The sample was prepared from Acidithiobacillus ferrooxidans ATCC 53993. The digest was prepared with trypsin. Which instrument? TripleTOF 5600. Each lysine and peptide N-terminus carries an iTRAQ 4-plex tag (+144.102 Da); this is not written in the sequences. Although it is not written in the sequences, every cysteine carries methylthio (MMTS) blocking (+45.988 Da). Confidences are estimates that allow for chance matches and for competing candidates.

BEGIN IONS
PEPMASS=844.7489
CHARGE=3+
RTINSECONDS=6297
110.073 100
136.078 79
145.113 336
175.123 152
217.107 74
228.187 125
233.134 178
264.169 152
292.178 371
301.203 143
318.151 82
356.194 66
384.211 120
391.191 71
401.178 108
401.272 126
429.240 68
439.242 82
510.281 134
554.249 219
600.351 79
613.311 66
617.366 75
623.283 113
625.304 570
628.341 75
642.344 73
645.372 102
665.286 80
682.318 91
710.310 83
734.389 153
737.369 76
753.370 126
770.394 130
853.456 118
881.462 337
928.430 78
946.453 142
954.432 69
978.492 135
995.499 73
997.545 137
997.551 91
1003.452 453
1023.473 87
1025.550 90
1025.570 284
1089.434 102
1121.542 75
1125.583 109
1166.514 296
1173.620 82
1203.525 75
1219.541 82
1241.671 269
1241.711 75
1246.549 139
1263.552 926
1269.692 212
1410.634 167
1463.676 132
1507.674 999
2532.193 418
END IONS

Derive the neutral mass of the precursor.
First m/z − 1.00728, then × 3: 2531.225 Da.

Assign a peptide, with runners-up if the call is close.
FFADQKPFPYGTYQYTDR - 99%

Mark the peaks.
ion	m/z
y3	391.191
y4	554.249
y5	682.318
y8	1003.452
y9	1166.514
y10	1263.552
y11	1410.634
y12	1507.674
b1	292.178
b2	439.242
b3	510.281
b4	625.304
b5	753.370
b6	1025.570
b8	1269.692
y5-NH3	665.286
y7-H2O	928.430
y10-NH3	1246.549
y10-H2O²⁺	623.283
Imm-Y	136.078

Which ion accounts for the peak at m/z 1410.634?
m/z 1410.634 is labelled y11, which refers to the last 11 residues (FPYGTYQYTDR), charge 1+.